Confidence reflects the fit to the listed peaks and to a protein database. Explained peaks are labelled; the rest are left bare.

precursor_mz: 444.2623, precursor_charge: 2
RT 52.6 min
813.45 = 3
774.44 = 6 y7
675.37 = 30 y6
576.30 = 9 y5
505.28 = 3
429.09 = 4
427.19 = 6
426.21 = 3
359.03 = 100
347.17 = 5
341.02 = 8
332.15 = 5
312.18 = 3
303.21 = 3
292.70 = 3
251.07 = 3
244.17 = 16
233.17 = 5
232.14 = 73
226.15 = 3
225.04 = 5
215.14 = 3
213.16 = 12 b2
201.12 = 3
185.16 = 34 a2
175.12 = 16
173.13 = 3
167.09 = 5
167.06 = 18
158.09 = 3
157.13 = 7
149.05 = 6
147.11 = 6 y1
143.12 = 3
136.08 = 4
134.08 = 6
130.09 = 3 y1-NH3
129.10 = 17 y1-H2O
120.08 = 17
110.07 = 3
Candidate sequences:
1) LVVGD[+57.0215]SLK (moderate)
Observed mass: 886.510 Da

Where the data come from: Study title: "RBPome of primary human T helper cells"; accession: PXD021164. The biological material was derived from Homo sapiens. The study maps RNA-binding proteins (the RBPome) of primary T helper cells by UV crosslinking followed by oligo-dT RNA interactome capture and orthogonal organic phase separation. This human RNA interactome capture subset compares UV-crosslinked with non-crosslinked CD4+ T cell blasts cultured under TH0 conditions from separate donors, plus one induced regulatory T cell sample. Recorded for this sample: material: CD4+ T helper cells (TH0 culture); treatment: UV crosslinking; extract: oligo-dT RNA interactome capture eluate, RNase treated. Proteolysis: trypsin. MS2 spectra: HCD, acquired on Q Exactive HF.